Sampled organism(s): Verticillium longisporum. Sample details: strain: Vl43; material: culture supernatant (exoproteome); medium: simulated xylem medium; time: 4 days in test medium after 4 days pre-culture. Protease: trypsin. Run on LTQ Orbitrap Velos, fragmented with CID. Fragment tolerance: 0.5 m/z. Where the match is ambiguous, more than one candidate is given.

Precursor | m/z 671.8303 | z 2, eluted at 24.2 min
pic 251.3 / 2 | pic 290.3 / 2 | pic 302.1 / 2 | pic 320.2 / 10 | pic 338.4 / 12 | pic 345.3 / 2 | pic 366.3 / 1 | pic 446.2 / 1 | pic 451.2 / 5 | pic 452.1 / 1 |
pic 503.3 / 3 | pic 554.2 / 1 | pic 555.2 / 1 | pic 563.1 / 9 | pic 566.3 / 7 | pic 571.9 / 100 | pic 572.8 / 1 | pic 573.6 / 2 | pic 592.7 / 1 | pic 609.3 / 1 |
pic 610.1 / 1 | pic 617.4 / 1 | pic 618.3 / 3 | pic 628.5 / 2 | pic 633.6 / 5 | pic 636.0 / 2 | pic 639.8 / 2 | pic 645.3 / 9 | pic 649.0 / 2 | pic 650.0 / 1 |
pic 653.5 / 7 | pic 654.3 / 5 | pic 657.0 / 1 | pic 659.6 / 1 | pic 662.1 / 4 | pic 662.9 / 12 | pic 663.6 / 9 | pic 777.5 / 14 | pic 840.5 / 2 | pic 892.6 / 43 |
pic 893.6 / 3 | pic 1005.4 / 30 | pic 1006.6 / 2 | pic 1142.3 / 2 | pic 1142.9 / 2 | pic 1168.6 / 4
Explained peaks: b3-H2O+ 320.2, b3+ 338.4, b4+ 451.2, b4+ isotope 452.1, y5+ 503.3, y10-H2O++ 563.1, b5+ 566.3, y10++ 571.9, y6-H2O+ 645.3, parent-H2O++ 662.9, y7+ 777.5, y8+ 892.6, y8+ isotope 893.6, y9+ 1005.4, y9+ isotope 1006.6, b11+ 1168.6
First choice: SIHIDNC[Carbamidomethyl]GTGIR
Certainty: 0.99
Theoretical neutral mass: 1341.6459 Da
Explained intensity: 79%
Cleavages seen: 6 of 11
Neutral mass: 1341.646 Da
Order not shown by the fragments: S1-I2, N6-C7, G8-I11